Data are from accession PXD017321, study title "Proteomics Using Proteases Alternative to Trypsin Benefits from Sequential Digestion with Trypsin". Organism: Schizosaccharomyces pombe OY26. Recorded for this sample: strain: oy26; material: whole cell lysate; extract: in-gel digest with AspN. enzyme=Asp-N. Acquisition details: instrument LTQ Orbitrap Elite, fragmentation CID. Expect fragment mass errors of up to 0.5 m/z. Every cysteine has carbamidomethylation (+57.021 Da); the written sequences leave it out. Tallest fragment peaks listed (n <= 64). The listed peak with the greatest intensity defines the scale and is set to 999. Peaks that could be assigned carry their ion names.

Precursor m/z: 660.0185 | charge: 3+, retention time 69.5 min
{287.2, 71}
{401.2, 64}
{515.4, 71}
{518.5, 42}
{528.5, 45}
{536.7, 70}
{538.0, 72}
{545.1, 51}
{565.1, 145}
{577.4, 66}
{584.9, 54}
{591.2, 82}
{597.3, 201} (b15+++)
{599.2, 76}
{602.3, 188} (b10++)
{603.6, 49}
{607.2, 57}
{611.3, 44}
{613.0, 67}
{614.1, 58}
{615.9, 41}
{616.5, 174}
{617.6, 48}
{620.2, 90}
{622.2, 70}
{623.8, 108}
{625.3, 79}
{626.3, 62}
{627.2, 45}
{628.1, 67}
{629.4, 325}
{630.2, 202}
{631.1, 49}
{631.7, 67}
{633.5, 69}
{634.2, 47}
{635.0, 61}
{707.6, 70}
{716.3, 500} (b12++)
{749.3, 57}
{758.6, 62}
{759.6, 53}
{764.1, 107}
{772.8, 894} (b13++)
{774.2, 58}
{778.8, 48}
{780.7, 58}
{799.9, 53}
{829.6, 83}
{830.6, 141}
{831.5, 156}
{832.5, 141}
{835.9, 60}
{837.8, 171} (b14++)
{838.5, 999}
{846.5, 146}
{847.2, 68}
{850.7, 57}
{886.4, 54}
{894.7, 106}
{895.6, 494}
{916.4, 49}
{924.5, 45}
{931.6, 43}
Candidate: DKKIKAQVYQIDLMNNG
Confidence: 99%
Could also be: none found
Mods: none; Monoisotopic mass: 1977.0353 Da; Precursor error: -0.8 ppm; Share of listed intensity explained: 25%; Cleavages seen: 5 of 16; Source protein: Glutaredoxin-1 (grx1, O36032); Protein positions: 37-53; Precursor neutral mass: 1977.034 Da; Order not fixed by the main ion series: D1-Q10, I11-D12, N16-G17